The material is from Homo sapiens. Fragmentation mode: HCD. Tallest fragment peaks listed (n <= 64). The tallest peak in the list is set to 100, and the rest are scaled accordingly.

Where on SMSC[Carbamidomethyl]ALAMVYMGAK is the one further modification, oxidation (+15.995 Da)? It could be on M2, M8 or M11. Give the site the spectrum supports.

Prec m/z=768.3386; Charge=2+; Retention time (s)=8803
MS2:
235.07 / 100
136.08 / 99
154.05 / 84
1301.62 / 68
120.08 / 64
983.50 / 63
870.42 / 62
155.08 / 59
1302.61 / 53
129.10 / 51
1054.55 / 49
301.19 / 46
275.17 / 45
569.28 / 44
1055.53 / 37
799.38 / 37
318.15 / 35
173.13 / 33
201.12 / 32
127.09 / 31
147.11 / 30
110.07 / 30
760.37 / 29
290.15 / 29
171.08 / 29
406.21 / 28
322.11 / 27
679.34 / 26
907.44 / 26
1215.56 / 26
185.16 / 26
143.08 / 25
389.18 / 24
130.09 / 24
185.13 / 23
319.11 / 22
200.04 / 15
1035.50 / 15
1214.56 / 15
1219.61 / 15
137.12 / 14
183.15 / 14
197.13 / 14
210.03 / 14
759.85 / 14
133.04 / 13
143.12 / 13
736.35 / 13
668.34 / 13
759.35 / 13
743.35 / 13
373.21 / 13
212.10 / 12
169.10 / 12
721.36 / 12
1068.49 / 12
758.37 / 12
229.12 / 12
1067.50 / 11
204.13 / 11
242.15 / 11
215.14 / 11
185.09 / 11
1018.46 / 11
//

The modification resides on M2; written in full, SM[Oxidation]SC[Carbamidomethyl]ALAMVYMGAK. Take b2 at 235.07, y9 at 983.50 and y12 at 1301.62: this evidence fits M2 and not M8. b2 at 235.07, y9 at 983.50 and y12 at 1301.62 can be explained by M2 but not by M11.

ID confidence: 99%
Matched peaks: 129.10 y1-H2O | 130.09 y1-NH3 | 133.04 imm. C(cam) | 136.08 imm. Y | 147.11 y1 | 171.08 b2-CH4SO | 185.13 int AL | 201.12 y2-NH3 | 235.07 b2 | 275.17 y3 | 319.11 int SC[Carbamidomethyl]A | 322.11 b3 | 389.18 y4-NH3 | 406.21 y4 | 569.28 y5 | 668.34 y6 | 799.38 y7 | 870.42 y8 | 983.50 y9 | 1054.55 y10 | 1214.56 y11 | 1301.62 y12